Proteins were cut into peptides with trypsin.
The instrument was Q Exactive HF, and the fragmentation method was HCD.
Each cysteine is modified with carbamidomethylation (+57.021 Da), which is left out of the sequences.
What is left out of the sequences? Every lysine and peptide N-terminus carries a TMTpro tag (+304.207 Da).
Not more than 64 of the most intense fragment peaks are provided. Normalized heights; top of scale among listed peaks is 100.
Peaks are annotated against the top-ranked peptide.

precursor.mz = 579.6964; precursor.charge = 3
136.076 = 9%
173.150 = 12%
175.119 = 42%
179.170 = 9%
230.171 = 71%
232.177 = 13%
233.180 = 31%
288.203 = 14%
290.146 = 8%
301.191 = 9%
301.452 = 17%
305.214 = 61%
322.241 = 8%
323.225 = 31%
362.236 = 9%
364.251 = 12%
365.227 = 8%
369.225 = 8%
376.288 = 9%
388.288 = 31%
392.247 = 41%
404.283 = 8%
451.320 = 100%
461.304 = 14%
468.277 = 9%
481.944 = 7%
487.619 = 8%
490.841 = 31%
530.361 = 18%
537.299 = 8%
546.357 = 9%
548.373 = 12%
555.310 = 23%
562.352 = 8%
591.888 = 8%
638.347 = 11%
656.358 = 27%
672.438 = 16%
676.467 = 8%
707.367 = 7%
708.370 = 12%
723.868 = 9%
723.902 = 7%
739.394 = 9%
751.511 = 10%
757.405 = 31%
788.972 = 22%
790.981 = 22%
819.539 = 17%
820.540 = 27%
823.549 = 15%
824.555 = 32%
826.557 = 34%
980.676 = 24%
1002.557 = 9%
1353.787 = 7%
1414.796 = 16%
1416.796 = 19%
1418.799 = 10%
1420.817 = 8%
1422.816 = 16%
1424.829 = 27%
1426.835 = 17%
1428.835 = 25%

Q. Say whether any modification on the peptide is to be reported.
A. Negative.

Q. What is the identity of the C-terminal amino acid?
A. Lysine, K.

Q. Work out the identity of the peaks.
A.
m/z 451.32: y1 +K
m/z 980.68: y3 +PK
m/z 490.84: y3^2
m/z 591.89: y5^2 +TT
m/z 392.25: b1 +S
m/z 555.31: b2 +Y
m/z 656.36: b3 +T
m/z 757.41: b4 +T
m/z 537.30: b2-H2O
m/z 638.35: b3-H2O
m/z 739.39: b4-H2O
m/z 364.25: a1
m/z 136.08: imm(Y)
m/z 305.21: cleaved tag

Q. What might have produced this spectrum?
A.
  SYTTPKK (90%)

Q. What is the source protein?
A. Ubiquitin-ribosomal protein eS31 fusion protein (Rps27a, P62983), residues 84 to 90.

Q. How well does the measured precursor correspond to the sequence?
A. Error +1.1 ppm vs. calculated m/z 579.6957.